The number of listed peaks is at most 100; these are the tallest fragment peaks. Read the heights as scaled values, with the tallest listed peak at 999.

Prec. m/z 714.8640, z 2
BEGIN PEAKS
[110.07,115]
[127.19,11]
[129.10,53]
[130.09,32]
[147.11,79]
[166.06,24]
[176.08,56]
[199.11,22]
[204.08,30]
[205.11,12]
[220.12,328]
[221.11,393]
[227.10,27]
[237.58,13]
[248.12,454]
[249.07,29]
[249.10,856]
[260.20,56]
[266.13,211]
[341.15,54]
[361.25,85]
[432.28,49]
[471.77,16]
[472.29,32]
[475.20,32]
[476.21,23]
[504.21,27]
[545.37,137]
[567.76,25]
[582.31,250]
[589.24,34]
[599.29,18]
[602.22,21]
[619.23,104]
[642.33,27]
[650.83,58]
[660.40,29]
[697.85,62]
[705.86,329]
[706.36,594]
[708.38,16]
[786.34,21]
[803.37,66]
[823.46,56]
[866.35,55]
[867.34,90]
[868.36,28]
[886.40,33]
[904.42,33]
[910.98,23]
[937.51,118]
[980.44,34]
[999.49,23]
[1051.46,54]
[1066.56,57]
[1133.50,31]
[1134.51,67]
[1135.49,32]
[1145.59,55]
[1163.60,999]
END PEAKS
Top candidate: QHPENYDLATLK
Reliability: confident, 99%
Other candidates: none
Modifications: none
Molecular formula: C63H97N17O21
Theoretical neutral mass: 1427.7045 Da
Precursor error: +6.3 ppm
Share of listed intensity explained: 76%
Bond coverage: 11 of 11
Precursor neutral mass: 1427.713 Da
Order taken from the database: none
Assignments:
| m/z | ion |
|---|---|
| 110.07 | Imm-H |
| 129.10 | y1-H2O |
| 130.09 | y1-NH3 |
| 147.11 | y1 |
| 199.11 | PE-CO internal |
| 227.10 | PE internal |
| 248.12 | b2-H2O |
| 249.10 | b2-NH3 |
| 260.20 | y2 |
| 266.13 | b2 |
| 341.15 | PEN internal |
| 361.25 | y3 |
| 432.28 | y4 |
| 475.20 | b4-NH3 |
| 504.21 | PENY internal |
| 545.37 | y5 |
| 582.31 | y10++ |
| 589.24 | b5-NH3 |
| 650.83 | y11++ |
| 660.40 | y6 |
| 705.86 | precursor-H2O++ |
| 706.36 | precursor-NH3++ |
| 823.46 | y7 |
| 866.35 | b7-H2O |
| 867.34 | b7-NH3 |
| 937.51 | y8 |
| 1051.46 | b9-NH3 |
| 1066.56 | y9 |
| 1145.59 | y10-H2O |
| 1163.60 | y10 |

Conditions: This one is from Homo sapiens. Peptide fragmentation: HCD.